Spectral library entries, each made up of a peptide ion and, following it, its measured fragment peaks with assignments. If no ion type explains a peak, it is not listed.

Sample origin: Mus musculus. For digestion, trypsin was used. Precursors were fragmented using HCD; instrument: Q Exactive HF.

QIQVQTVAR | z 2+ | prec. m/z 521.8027
  84.045 : 190 "immonium Q-NH3"
  86.097 : 209 "immonium L/I"
  101.071 : 362 "a1"
  112.087 : 85 "immonium R-NH3"
  158.092 : 79 "y1-NH3"
  175.119 : 403 "y1"
  214.154 : 377 "a2"
  224.139 : 118 "b2-H2O"
  225.124 : 85 "b2-NH3"
  229.130 : 45 "y2-NH3"
  242.150 : 101 "b2"
  246.156 : 914 "y2"
  337.204 : 53 "y6^2"
  352.197 : 66 "b3-H2O"
  353.184 : 62 "b3-NH3"
  370.209 : 90 "b3"
  392.228 : 79 "y7-H2O^2"
  392.720 : 175 "y7-NH3^2"
  401.236 : 49 "y7^2"
  457.775 : 64 "y8^2"
  513.296 : 999 "prec-NH3^2"
  673.400 : 262 "y6"
  780.421 : 60 "b7-NH3"
  783.449 : 44 "y7-H2O"
  784.430 : 66 "y7-NH3"
  801.459 : 325 "y7"
Est. probability: 0.95